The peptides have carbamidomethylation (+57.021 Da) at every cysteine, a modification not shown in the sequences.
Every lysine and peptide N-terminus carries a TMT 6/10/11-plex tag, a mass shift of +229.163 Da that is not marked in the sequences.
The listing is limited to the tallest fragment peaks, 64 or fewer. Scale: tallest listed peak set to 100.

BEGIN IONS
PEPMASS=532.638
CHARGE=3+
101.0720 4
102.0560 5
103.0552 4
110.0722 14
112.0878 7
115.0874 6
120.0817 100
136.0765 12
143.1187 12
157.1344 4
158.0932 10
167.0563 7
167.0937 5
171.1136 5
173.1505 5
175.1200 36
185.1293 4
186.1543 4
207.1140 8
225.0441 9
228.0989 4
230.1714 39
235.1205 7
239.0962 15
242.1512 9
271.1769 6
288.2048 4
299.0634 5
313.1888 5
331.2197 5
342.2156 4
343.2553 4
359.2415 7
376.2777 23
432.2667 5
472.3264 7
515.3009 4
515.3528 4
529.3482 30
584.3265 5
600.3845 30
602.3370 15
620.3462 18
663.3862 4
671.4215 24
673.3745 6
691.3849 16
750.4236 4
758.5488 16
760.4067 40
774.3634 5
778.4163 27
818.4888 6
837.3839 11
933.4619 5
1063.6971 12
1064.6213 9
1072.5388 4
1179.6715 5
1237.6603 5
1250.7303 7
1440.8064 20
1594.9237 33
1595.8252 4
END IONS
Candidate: TTTSASFAAGLALR 99%
Molecular formula: C67[13C]4H119N18[15N]O22 | Calculated monoisotopic mass: 1594.8882 Da | Share of listed intensity explained: 64% | Bonds covered: 12 of 13 | Protein: Septum site-determining protein MinD (minD, Q0KFI4) | Position in protein: 17-30 | Neutral mass: 1594.892 Da | Stretches of unproven order: T3-S4
Identified fragments: 175.1200 -> y1, 288.2048 -> y2, 359.2415 -> y3, 472.3264 -> y4, 529.3482 -> y5, 600.3845 -> y6, 671.4215 -> y7, 818.4888 -> y8, 331.2197 -> b1, 432.2667 -> b2, 620.3462 -> b4, 691.3849 -> b5, 778.4163 -> b6, 1237.6603 -> b11, 158.0932 -> y1-NH3, 271.1769 -> y2-NH3, 342.2156 -> y3-NH3, 515.3009 -> b3-H2O, 602.3370 -> b4-H2O, 673.3745 -> b5-H2O, 760.4067 -> b6-H2O, 663.3862 -> a5, 750.4236 -> a6, 143.1187 -> int GL-CO, 157.1344 -> int LA-CO, 171.1136 -> int GL, 185.1293 -> int LA, 242.1512 -> int AGL, 313.1888 -> int AAGL, 112.0878 -> R-NH3 immonium, 120.0817 -> F immonium, 230.1714 -> cleaved tag

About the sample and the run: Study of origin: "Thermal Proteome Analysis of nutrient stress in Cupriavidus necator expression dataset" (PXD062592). Taxonomy: Cupriavidus necator H16. The study examines how Cupriavidus necator H16 responds to nitrogen limitation, which induces PHA bioplastic production. Cells were grown 48 h in minimal gluconate medium with full or limited ammonium. They were compared by expression proteomics and by TMT-labelled thermal proteome profiling of intact cells across a heat gradient. Sample conditions: strain: H16; material: cells. The digestion used trypsin. Acquisition instrument: Q Exactive. Fragment m/z values are singly charged equivalents where a charge could be assigned, and as recorded otherwise.